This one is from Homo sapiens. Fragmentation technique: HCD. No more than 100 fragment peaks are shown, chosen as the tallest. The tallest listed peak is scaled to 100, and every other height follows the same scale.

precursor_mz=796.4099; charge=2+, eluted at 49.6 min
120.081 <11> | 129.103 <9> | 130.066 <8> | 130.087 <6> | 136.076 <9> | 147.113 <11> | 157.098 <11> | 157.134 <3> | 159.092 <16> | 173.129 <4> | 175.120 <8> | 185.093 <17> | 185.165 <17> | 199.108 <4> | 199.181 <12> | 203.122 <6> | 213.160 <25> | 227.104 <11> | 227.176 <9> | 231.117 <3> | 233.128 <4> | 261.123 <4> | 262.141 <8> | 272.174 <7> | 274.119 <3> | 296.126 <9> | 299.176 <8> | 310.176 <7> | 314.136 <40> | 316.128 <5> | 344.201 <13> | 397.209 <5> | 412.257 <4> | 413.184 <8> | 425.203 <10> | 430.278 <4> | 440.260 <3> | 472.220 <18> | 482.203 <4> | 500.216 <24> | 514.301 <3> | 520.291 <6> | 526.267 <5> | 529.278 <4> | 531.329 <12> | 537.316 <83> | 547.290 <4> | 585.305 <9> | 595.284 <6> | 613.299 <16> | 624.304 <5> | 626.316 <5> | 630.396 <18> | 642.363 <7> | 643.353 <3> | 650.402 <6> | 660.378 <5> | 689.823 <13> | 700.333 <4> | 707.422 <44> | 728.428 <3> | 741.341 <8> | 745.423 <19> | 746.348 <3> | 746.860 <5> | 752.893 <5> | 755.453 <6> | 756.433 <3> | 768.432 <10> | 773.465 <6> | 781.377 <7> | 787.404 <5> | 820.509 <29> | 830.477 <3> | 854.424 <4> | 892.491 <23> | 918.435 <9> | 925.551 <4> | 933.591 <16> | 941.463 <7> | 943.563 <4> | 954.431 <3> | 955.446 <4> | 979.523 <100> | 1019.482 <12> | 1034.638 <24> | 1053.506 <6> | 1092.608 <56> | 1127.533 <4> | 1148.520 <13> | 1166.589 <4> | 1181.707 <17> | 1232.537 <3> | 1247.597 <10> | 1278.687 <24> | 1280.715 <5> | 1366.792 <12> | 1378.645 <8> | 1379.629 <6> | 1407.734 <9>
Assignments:
ion	m/z
y1	175.120
y4	430.278
y5	531.329
y6	630.396
y7	745.423
y8	892.491
y9	979.523
y10	1092.608
y11	1278.687
y12	1407.734
y13^2	752.893
b2	185.093
b3	314.136
b4	500.216
b5	613.299
b6	700.333
y5-17	514.301
b3-18	296.126
b4-18	482.203
b5-18	595.284
a2	157.098
a4	472.220
a5	585.305
p-18^2	787.404
PEW internal	413.184
PEWL internal	526.267
imm F	120.081
imm W	159.092
Top hit: SPEWLSFDVTGVVR - firm
Neutral mass: 1590.805 Da | Order taken from the database: G11-V13